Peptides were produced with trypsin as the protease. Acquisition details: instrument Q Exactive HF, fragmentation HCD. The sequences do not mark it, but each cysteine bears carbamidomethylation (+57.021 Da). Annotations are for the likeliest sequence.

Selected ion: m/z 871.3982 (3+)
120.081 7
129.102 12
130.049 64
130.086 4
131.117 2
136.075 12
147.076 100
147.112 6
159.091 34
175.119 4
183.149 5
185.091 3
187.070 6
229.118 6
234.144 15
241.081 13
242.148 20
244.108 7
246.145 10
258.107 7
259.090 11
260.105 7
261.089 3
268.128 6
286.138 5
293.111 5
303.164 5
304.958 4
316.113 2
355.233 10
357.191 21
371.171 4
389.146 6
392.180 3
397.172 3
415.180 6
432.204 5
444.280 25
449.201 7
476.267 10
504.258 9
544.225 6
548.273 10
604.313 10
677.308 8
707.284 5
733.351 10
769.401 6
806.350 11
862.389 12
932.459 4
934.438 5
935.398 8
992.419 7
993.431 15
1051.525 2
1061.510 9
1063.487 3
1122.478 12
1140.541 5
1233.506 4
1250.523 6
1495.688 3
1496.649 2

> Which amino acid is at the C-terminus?
That is lysine (K).

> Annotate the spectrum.
y1: 147.11
y2: 234.14
y4: 444.28
y5: 604.31
y6: 733.35
y7: 862.39
y8: 993.43
y9: 1122.48
y10: 1250.52
b2: 242.15
b3: 355.23
b7: 769.40
b8: 932.46
b9: 1061.51
y1-H2O: 129.10
y1-NH3: 130.09
y10-NH3: 1233.51
internal-LDG: 286.14
internal-CPI: 371.17
internal-MQE: 389.15
internal-YEV: 392.18
internal-LDGE: 415.18
Y immonium: 136.08

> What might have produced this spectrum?
1. LQLLDGEYEVAMQEMEECPISK (0.99)